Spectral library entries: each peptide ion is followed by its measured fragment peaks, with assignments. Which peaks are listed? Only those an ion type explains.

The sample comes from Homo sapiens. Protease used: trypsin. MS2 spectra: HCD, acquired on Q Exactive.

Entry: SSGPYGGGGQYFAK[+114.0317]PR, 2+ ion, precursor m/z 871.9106
120.081 8 imm F
127.087 17 internal GP-CO
136.076 23 imm Y
155.081 30 internal GP
175.119 11 y1
214.082 9 b3-H2O
224.104 5 internal SGP-H2O
233.128 35 internal PY-CO
242.114 6 internal SGP
255.145 9 y2-NH3
261.124 8 internal PY
272.172 68 y2
311.136 6 b4-H2O
318.144 12 internal GPY
329.146 5 b4
375.167 6 internal GPYG
474.197 6 b5-H2O
514.299 22 y3
531.224 5 b6-H2O
585.337 27 y4
732.404 28 y5
756.367 18 y13++
784.881 7 y14++
895.468 28 y6
1023.529 11 y7
1080.549 21 y8
1137.572 37 y9
1194.591 49 y10
1234.584 5 y11-NH3
1251.612 100 y11
1414.677 26 y12
Certainty: high

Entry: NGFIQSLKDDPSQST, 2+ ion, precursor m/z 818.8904
101.072 12 imm Q
120.066 6 y1
120.081 100 imm F
172.072 27 b2
189.087 5 y2-H2O
207.097 7 y2
216.099 8 internal QS
242.149 8 internal IQ
291.146 7 a3
301.130 5 b3-H2O
302.112 10 b3-NH3
317.146 5 y3-H2O
319.140 75 b3
329.183 5 internal IQS
359.157 6 internal KDD
519.242 11 y5
877.391 6 y8
1077.513 9 y10
1118.549 7 b10
1188.551 7 y11-NH3
1318.655 5 y12
Certainty: very high

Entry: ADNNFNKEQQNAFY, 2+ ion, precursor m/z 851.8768
101.072 17 imm Q
120.081 100 imm F
136.076 20 imm Y
158.092 6 internal NA-CO
182.081 14 y1
186.087 9 internal NA
187.072 11 b2
191.118 11 internal AF-CO
219.113 7 internal AF
229.094 9 internal NN
230.077 7 internal DN
243.109 11 internal QN
314.146 10 internal QNA
329.150 33 y2
333.156 7 internal NAF
398.129 7 b4-NH3
415.158 9 b4
545.196 6 b5-NH3
562.227 14 b5
595.271 6 b10++
643.773 6 b11-NH3++
679.297 6 b12-NH3++
687.809 10 b12++
915.402 7 b8-H2O
916.384 6 b8-NH3
933.409 11 b8
1061.465 12 b9
Certainty: very high

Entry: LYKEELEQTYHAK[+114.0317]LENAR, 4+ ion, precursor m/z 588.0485
101.071 19 imm Q
102.055 47 imm E
110.072 55 imm H
136.076 100 imm Y
175.119 42 y1
249.160 42 a2
277.155 15 b2
360.199 18 y3
489.242 19 y4
526.779 25 y8++
602.328 23 y5
658.835 12 y10++
663.334 15 b5
714.355 20 y11-NH3++
844.451 27 y6
915.492 47 y7
1052.553 20 y8
Certainty: high